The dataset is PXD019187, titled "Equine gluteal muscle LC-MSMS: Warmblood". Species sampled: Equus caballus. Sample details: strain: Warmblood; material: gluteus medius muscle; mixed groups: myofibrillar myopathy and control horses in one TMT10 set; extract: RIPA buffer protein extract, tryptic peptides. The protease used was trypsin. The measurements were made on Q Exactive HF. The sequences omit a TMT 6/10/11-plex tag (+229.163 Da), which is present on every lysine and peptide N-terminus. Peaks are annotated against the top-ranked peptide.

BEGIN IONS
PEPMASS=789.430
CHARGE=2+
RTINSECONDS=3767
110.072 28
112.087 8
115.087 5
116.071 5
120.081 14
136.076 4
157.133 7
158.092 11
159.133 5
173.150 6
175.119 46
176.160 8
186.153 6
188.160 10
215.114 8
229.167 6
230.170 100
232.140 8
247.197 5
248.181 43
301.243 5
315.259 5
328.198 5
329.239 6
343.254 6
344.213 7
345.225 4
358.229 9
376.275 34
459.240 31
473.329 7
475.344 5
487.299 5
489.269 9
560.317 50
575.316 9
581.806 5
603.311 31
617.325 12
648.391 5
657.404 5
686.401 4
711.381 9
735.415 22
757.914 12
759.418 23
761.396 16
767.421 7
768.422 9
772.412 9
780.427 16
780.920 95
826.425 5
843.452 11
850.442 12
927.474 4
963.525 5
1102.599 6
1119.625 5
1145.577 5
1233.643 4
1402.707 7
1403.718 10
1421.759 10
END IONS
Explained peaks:
230.170 whole tag
780.920 precursor-NH3 2+
560.317 y10 2+
175.119 y1
459.240 b2
735.415 y7
780.427 precursor-H2O 2+
120.081 imm F
617.325 b9 2+
850.442 y8
843.452 b5
158.092 y1-NH3
215.114 y2-NH3
112.087 imm R-NH3
232.140 y2
344.213 b1
1102.599 y10-NH3
1145.577 b8-NH3
328.198 y3-NH3
581.806 b8 2+
826.425 b5-NH3
1119.625 y10
487.299 y5
345.225 y3
927.474 b6-NH3
1233.643 b9
Assignment: NDLRDTFAALGR
How sure: 99%
Elemental formula: C65[13C]4H113N20[15N]O21
Share of listed intensity explained: 56%
Precursor neutral mass: 1576.845 Da